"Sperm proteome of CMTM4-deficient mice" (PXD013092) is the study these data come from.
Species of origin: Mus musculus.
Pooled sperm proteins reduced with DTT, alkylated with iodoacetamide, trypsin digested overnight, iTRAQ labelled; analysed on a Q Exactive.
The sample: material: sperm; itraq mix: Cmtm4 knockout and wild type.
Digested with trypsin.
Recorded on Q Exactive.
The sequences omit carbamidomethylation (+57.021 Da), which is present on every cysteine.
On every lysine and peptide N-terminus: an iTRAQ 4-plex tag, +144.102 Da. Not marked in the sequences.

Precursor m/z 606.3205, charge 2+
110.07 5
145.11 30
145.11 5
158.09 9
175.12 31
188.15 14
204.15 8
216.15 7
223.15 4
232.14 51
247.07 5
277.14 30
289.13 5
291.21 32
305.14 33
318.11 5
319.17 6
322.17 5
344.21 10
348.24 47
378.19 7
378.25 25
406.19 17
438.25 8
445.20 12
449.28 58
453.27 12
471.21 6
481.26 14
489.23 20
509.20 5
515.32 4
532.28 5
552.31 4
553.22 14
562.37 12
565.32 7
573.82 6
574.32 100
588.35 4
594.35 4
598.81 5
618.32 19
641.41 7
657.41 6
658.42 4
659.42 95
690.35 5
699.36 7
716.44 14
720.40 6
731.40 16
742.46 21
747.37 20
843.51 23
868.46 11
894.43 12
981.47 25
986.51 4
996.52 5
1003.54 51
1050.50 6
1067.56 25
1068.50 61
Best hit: CTM(+15.99)PLTGK - 0.99
PTMs: oxidation on M3
Formula: C45[13C]6H90N12[15N]2O15S2
Calculated mass: 1210.6294 Da
Share of listed intensity explained: 49%
Backbone bonds with an ion: 7 of 7
Measured neutral mass: 1210.626 Da
Peak annotations:
| m/z | ion |
|---|---|
| 145.11 | cleaved tag |
| 277.14 | a1+ |
| 291.21 | y1+ |
| 305.14 | b1+ |
| 348.24 | y2+ |
| 378.19 | a2+ |
| 406.19 | b2+ |
| 449.28 | y3+ |
| 489.23 | b3-CH4SO+ |
| 553.22 | b3+ |
| 562.37 | y4+ |
| 574.32 | parent-CH4SO++ |
| 641.41 | y5-H2O+ |
| 659.42 | y5+ |
| 699.36 | b5-CH4SO+ |
| 742.46 | y6-CH4SO+ |
| 843.51 | y7-CH4SO+ |